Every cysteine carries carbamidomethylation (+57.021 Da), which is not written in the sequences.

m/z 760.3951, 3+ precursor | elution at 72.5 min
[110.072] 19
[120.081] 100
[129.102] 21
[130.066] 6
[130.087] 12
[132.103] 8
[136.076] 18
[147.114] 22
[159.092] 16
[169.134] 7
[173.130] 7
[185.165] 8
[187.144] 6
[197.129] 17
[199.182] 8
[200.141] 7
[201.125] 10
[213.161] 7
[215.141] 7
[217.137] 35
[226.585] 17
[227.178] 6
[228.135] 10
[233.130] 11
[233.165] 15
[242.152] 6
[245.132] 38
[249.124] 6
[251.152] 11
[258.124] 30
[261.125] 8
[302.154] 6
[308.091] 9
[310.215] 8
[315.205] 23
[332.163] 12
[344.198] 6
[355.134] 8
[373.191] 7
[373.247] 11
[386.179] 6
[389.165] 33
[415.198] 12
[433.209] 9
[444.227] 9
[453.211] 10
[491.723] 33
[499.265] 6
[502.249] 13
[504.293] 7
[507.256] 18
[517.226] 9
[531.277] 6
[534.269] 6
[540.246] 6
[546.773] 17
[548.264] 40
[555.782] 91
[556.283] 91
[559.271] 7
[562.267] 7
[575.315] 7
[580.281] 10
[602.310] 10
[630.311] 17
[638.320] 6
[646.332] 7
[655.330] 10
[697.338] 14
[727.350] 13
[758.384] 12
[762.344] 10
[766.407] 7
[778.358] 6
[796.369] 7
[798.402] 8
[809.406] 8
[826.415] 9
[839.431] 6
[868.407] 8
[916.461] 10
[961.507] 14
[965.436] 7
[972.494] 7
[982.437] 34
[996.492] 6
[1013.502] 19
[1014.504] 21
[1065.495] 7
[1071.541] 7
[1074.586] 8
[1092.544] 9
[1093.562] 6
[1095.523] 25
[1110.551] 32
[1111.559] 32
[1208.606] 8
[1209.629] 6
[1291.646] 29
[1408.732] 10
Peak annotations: 120.081: F immonium, 129.102: y(1)-18, 130.087: y(1)-17, 136.076: Y immonium, 147.114: y(1), 200.141: y(2)-18, 201.125: y(2)-17, 217.137: a(2), 228.135: y(5)-18^2, 245.132: b(2), 310.215: LVP internal, 315.205: y(3), 332.163: PYA internal, 344.198: b(3), 433.209: PYAT internal, 507.256: y(13)^2, 546.773: y(14)-18^2, 555.782: y(14)^2, 556.283: y(14)^2 M+1, 580.281: PYATF internal, 727.350: PYATFF internal, 758.384: y(10), 916.461: y(12), 996.492: y(13)-17, 1013.502: y(13), 1014.504: y(13) M+1, 1092.544: y(14)-18, 1110.551: y(14), 1111.559: y(14) M+1, 1209.629: y(15)
Hits:
- MLVPYATFFVPPGTGGGGGGTPAK 90%
Elemental formula: C106H159N25O29S | Mass error: +7.8 ppm | Intensity explained: 48% | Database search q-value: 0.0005 | Precursor neutral mass: 2278.163 Da | Specificity: one end was not made by the enzyme | Stretches of unproven order: M1-L2, P4-F9, G13-T14, G15-T21, P22-A23

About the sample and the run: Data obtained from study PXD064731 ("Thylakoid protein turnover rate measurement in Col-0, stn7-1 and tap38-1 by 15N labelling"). The sample derives from Arabidopsis thaliana. The sample: strain: Col-0; genotype: wild type; treatment: 15N metabolic labelling. Digestion enzyme: trypsin. Acquisition details: instrument Orbitrap Exploris 240, fragmentation HCD.